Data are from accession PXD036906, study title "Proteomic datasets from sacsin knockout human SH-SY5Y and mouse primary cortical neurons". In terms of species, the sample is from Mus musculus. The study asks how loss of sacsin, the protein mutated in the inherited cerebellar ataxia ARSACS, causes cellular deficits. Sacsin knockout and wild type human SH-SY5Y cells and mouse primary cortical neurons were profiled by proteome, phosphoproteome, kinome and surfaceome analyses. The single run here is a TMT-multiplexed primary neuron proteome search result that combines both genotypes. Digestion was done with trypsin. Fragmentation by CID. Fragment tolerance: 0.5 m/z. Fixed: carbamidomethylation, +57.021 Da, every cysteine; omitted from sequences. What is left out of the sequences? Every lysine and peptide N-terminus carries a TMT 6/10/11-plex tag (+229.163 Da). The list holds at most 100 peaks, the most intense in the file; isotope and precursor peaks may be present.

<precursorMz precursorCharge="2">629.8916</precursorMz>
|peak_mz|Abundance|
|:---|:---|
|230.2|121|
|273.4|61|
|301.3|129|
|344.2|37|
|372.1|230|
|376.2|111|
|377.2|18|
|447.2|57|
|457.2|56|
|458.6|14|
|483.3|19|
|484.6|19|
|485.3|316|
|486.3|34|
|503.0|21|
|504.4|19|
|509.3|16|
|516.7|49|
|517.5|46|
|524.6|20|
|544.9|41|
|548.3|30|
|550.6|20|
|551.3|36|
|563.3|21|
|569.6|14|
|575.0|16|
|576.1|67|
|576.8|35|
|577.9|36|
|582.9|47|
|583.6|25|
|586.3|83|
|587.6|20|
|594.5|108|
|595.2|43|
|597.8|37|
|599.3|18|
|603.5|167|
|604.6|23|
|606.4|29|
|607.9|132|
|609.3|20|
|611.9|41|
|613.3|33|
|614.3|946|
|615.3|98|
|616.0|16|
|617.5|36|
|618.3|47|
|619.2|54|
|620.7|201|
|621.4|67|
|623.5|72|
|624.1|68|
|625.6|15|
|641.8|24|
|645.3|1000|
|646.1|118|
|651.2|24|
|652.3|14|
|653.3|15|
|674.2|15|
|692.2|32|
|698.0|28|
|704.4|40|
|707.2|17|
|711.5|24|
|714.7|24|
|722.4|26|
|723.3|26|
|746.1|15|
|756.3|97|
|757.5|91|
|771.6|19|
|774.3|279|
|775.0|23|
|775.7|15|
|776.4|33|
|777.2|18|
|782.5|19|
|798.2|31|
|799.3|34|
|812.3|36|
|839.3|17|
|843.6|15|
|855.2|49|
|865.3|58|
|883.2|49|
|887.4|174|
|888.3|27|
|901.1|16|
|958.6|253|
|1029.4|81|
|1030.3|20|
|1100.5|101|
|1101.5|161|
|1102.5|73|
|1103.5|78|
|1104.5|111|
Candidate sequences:
1) AALEPTAK [99%]
Mods: only the fixed ones
Formula: C51[13C]8H101N11[15N]2O16
Precursor error: -0.9 ppm
Intensity explained: 57%
Backbone bonds with an ion: 7 of 7
Protein's organism: Mus musculus
Precursor neutral mass: 1257.769 Da
Stretches of unproven order: none
Fragment annotation: 376.2: y1+ +K, 447.2: y2+ +A, 548.3: y3+ +T, 645.3: y4+ +P, 774.3: y5+ +E, 887.4: y6+ +L, 958.6: y7+ +A, 301.3: b1+ +A, 372.1: b2+ +A, 485.3: b3+ +L, 614.3: b4+ +E, 711.5: b5+ +P, 812.3: b6+ +T, 756.3: y5-H2O+, 344.2: a2+, 457.2: a3+, 586.3: a4+, 620.7: p-H2O++, 377.2: y1+ iso1, 486.3: b3+ iso1, 615.3: b4+ iso1, 646.1: y4+ iso1, 888.3: y6+ iso1